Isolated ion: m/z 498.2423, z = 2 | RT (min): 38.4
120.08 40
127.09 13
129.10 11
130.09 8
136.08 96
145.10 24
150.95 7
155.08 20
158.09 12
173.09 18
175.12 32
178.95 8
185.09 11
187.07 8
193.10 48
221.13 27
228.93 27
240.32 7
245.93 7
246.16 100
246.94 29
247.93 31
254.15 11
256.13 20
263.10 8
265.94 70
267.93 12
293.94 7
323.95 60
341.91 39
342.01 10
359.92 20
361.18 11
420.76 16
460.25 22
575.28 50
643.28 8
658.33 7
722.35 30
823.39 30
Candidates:
1. ATTFDVDAR: almost certain
Modified residues: none; Elemental formula: C42H66N12O16; Calculated monoisotopic mass: 994.4720 Da; Backbone bonds with an ion: 7 of 8; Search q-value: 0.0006; Source protein: EGF-like domain-containing protein (PTSG_13117, F2URC8); Taxon: Salpingoeca rosetta; Measured neutral mass: 994.470 Da
Matched peaks:
120.08 40 immonium F
127.09 13 unknown
129.10 11 unknown
130.09 8 unknown
136.08 96 unknown
145.10 24 a2
150.95 7 unknown
155.08 20 b2-H2O
158.09 12 y1-NH3
173.09 18 b2
175.12 32 y1
178.95 8 unknown
185.09 11 unknown
187.07 8 internal DA
193.10 48 unknown
221.13 27 unknown
228.93 27 unknown
240.32 7 unknown
245.93 7 unknown
246.16 100 y2
246.94 29 unknown
247.93 31 unknown
254.15 11 unknown
256.13 20 b3-H2O
263.10 8 internal FD
265.94 70 unknown
267.93 12 unknown
293.94 7 unknown
323.95 60 unknown
341.91 39 unknown
342.01 10 unknown
359.92 20 unknown
361.18 11 y3
420.76 16 unknown
460.25 22 y4
575.28 50 y5
643.28 8 unknown
658.33 7 unknown
722.35 30 y6
823.39 30 y7

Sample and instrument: Proteolysis: trypsin.